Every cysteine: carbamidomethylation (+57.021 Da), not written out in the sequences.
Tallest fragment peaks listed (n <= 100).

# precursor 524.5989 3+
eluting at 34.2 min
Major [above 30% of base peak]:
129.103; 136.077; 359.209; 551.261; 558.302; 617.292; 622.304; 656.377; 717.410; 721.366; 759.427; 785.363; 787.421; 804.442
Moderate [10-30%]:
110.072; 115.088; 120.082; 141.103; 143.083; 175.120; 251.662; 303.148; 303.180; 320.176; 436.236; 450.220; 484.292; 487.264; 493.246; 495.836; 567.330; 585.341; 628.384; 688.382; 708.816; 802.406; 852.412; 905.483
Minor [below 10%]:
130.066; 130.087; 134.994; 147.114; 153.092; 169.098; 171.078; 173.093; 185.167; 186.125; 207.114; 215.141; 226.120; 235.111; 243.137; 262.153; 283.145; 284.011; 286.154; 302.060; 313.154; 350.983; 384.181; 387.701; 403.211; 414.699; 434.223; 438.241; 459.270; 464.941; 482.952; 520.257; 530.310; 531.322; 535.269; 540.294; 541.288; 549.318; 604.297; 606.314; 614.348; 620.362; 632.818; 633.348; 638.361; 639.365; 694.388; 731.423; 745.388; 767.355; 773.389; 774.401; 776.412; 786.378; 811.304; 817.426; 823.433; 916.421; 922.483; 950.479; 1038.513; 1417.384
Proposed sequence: RLVDTAMYATM[Oxidation]QR
How sure: secure
PTMs: oxidation on M11; Molecular formula: C65H110N20O21S2; Theoretical neutral mass: 1570.7596 Da; Backbone bonds with an ion: 9 of 12; From protein: Thyroid peroxidase (TPO, P07202); Residues the ladder does not order: R1-D4
Annotation:
mz,ion
175.12,y1
303.18,y2
450.22,y3
551.26,y4
622.30,y5
785.36,y6
916.42,y7
484.29,b4
585.34,b5
656.38,b6
787.42,b7
950.48,b8
286.15,y2-NH3
487.26,y4-CH4SO
558.30,y5-CH4SO
604.30,y5-H2O
721.37,y6-CH4SO
767.36,y6-H2O
384.18,y6-H2O 2+
852.41,y7-CH4SO
567.33,b5-H2O
638.36,b6-H2O
320.18,b6-NH3 2+
628.38,a6
759.43,a7
136.08,imm(Y)

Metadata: In terms of species, the sample is from Homo sapiens. Cleavage enzyme: trypsin. Precursors were fragmented using HCD.